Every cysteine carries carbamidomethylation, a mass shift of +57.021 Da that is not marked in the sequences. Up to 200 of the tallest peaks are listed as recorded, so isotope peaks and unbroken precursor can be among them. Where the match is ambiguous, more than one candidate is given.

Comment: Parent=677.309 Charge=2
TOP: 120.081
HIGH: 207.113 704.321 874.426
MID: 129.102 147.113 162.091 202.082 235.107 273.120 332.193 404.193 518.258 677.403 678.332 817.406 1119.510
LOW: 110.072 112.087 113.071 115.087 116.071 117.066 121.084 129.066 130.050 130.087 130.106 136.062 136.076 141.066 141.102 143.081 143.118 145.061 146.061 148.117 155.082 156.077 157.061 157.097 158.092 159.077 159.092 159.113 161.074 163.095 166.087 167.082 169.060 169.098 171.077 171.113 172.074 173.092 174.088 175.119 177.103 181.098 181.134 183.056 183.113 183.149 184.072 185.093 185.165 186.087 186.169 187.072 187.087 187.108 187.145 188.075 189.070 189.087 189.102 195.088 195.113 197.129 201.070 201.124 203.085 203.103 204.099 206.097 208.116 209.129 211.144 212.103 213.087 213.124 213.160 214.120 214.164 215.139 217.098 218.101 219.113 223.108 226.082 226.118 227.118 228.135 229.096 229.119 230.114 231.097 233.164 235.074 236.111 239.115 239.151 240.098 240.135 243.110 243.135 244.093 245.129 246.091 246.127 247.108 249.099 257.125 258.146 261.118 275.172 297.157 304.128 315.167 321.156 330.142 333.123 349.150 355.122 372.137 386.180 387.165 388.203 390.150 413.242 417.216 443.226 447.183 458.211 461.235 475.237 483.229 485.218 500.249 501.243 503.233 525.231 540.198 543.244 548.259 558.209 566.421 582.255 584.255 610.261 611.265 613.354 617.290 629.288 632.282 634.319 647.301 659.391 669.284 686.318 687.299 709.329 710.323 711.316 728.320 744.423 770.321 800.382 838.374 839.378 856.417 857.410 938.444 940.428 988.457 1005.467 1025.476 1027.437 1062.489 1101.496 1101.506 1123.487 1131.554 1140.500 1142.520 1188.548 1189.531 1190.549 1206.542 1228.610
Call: FSGGMGLGEGEGQK, probability 99%
Formula: C56H88N16O21S
Monoisotopic mass: 1352.6031 Da
Backbone bonds with an ion: 13 of 13
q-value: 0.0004
Observed mass: 1352.603 Da
Peak labels: 147.113 (y1); 275.172 (y2); 332.193 (y3); 461.235 (y4); 518.258 (y5); 647.301 (y6); 704.321 (y7); 817.406 (y8); 874.426 (y9); 1005.467 (y10); 503.233 (y10++); 1062.489 (y11); 1119.510 (y12); 1206.542 (y13); 235.107 (b2); 349.150 (b4); 129.102 (y1-H2O); 130.087 (y1-NH3); 258.146 (y2-NH3); 315.167 (y3-NH3); 443.226 (y4-H2O); 500.249 (y5-H2O); 629.288 (y6-H2O); 687.299 (y7-NH3); 800.382 (y8-NH3); 856.417 (y9-H2O); 1101.496 (y12-H2O); 217.098 (b2-H2O); 632.282 (b7-H2O); 207.113 (a2); 321.156 (a4); 117.066 (int(SG-CO)); 143.118 (int(GL-CO)); 145.061 (int(SG)); 158.092 (int(GQ-CO)); 159.077 (int(GE-CO)); 161.074 (int(GM-CO)); 169.060 (int(GE-H2O)); 171.113 (int(GL)); 184.072 (int(SGG-H2O)); 186.087 (int(GQ)); 187.072 (int(GE)); 189.070 (int(GM)); 202.082 (int(SGG)); 226.082 (int(GEG-H2O)); 228.135 (int(GLG)); 244.093 (int(GEG)); 246.091 (int(GGM)); 333.123 (int(SGGM)); 120.081 (F immonium); 121.084 (F immonium isotope); 130.106 (y1-H2O isotope); 148.117 (y1 isotope); 203.085 (int(SGG) isotope); 208.116 (a2 isotope); 218.101 (b2-H2O isotope); 236.111 (b2 isotope)

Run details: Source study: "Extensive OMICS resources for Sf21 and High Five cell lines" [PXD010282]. Organisms in this study: Spodoptera frugiperda and Trichoplusia ni. The sample: strain: Sf21; material: cells; extract: tryptic peptides, high pH reversed-phase prefractionated; method: MaxQuant Andromeda peak list, HCD FTMS. Proteolysis: trypsin. These are deconvoluted peaks, so an ion of higher charge, the precursor included, can appear at its 1+ m/z.